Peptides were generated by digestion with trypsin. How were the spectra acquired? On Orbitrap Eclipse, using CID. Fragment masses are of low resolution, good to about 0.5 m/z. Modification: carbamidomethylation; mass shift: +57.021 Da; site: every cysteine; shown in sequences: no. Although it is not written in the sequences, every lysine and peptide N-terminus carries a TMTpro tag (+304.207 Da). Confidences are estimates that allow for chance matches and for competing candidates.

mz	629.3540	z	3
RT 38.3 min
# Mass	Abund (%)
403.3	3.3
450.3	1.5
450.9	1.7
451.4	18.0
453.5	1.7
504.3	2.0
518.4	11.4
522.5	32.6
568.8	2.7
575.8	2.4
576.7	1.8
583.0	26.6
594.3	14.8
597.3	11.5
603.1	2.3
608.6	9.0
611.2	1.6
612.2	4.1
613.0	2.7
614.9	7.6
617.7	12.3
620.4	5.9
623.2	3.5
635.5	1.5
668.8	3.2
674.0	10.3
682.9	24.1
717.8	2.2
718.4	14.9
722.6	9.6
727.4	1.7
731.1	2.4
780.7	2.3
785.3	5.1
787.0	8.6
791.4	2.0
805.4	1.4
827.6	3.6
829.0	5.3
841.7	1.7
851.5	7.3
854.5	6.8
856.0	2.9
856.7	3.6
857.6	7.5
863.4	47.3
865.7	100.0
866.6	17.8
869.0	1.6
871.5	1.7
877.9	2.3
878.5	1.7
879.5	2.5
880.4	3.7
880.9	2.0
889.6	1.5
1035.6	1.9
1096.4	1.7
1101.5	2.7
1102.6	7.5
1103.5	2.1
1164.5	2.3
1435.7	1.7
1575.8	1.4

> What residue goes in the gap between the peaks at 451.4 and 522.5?
Spacing 71.1 -> alanine (A), residue mass 71.0.

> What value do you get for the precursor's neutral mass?
1885.040 Da = 3 × (m/z − 1.00728).

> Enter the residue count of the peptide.
It has 11 residues.

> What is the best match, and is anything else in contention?
RNTETEESLAK - 0.99

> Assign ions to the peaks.
522.5 y2; 583.0 b7++; 682.9 b9++; 451.4 y1; 718.4 b10++; 617.7 b8-H2O++ or y3-H2O; 597.3 y8-H2O++ or y8-NH3++; 518.4 b6++; 674.0 b9-H2O++; 722.6 y4; 851.5 y5; 403.3 b4++; 1164.5 b7; 1035.6 b6